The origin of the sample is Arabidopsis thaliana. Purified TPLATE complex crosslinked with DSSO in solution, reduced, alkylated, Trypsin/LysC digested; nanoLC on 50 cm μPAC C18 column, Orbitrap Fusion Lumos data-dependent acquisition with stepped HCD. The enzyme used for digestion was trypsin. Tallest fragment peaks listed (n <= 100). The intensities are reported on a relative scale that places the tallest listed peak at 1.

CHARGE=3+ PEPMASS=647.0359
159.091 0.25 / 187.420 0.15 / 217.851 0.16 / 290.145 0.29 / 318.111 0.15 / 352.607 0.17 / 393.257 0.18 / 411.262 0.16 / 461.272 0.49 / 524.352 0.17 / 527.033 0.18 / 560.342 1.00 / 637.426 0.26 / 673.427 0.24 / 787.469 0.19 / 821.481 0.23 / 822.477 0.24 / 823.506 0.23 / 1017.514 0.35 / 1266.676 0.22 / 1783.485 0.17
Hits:
#1 IPISILWVDDNIVSQVK (99%)
Chemical formula: C90H147N21O26
Precursor error: +1.7 ppm
Explained intensity: 68%
Bonds covered: 9 of 16
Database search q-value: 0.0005
Order not fixed by the main ion series: I1-S4, S14-K17
Annotation: 461.272 is y4; 560.342 is y5 +V; 673.427 is y6 +I; 787.469 is y7 +N; 1017.514 is y9 +DD; 411.262 is b4; 524.352 is b5 +I; 637.426 is b6 +L; 823.506 is b7 +W; 1266.676 is b11; 393.257 is b4-18; 159.091 is W immonium